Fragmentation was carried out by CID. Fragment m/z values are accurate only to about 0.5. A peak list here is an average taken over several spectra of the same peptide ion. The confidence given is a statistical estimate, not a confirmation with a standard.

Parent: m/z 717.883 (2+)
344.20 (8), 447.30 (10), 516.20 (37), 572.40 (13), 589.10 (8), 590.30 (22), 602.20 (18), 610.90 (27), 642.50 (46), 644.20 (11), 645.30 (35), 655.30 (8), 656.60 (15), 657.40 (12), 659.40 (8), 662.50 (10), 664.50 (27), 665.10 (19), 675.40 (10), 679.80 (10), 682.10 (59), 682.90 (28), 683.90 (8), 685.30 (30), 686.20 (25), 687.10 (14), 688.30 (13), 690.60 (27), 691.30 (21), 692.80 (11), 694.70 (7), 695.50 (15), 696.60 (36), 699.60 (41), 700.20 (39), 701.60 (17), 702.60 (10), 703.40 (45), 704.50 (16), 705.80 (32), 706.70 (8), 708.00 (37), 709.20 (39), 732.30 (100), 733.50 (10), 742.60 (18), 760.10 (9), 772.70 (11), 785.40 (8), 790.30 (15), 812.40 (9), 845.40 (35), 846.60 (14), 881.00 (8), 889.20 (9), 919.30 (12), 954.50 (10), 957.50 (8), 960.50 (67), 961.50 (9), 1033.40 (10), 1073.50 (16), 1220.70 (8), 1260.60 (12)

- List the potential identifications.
  LTFLDISENNIR (confidence 99%)

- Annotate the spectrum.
  b3-H2O+ at 344.20; a4+ at 447.30; y4+ at 516.20; b5+ at 590.30; y10++ at 610.90; y5+ at 645.30; a6+ at 675.40; b6+ at 703.40; b6+ iso1 at 704.50; p-H2O++ at 709.20; y6+ at 732.30; b7+ at 790.30; y7+ at 845.40; y7+ iso1 at 846.60; b8+ at 919.30; y8+ at 960.50; y8+ iso1 at 961.50; b9+ at 1033.40; y9+ at 1073.50; y10+ at 1220.70; b11+ at 1260.60

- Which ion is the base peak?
  Peak m/z 732.30 -> y6+: the last 6 residues (SENNIR), charge 1+.